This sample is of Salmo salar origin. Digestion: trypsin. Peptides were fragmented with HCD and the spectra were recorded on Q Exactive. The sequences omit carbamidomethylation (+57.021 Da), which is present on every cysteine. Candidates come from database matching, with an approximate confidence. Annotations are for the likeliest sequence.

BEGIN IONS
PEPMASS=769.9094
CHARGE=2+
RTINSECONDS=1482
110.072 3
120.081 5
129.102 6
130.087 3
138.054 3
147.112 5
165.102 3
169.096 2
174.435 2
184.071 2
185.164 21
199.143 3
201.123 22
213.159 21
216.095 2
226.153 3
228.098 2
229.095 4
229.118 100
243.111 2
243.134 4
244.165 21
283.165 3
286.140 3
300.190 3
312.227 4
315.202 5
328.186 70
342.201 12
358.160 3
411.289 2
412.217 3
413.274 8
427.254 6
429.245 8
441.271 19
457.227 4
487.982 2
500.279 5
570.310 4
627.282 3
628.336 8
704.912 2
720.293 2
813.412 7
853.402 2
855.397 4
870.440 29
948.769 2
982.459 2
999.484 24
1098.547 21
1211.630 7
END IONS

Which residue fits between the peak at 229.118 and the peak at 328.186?
Peak-to-peak difference 99.068; matches valine (V), residue mass 99.068.

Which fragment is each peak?
y1 at 147.112; y2 at 244.165; y3 at 315.202; y4 at 429.245; y5 at 500.279; y7 at 628.336; y9 at 813.412; y10 at 870.440; y11 at 999.484; y12 at 1098.547; y13 at 1211.630; b2 at 229.118; b3 at 328.186; b4 at 441.271; y1-H2O at 129.102; y1-NH3 at 130.087; y2-H2O at 226.153; y4-NH3 at 412.217; y11-NH3 at 982.459; a2 at 201.123; a3 at 300.190; a4 at 413.274; int(AP) at 169.096; int(VI-CO) at 185.164; int(VI) at 213.159; int(VEG) at 286.140; int(VIV) at 312.227; int(EVI) at 342.201

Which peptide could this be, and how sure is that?
VEVIVEGGQGAANAPK 0.99

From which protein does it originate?
Basement membrane-specific heparan sulfate proteoglycan core protein (LOC106592278, A0ABM3CJF6), residues 193 to 208 (other genes whose proteins hold it: 1).

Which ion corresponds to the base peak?
The ion b2 gives the peak at m/z 229.118; it corresponds to the first 2 residues (VE), charge 1+.

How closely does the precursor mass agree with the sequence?
Taking 769.9123 as the calculated m/z, the error equals -3.7 ppm.

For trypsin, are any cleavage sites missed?
Missed cleavages: none.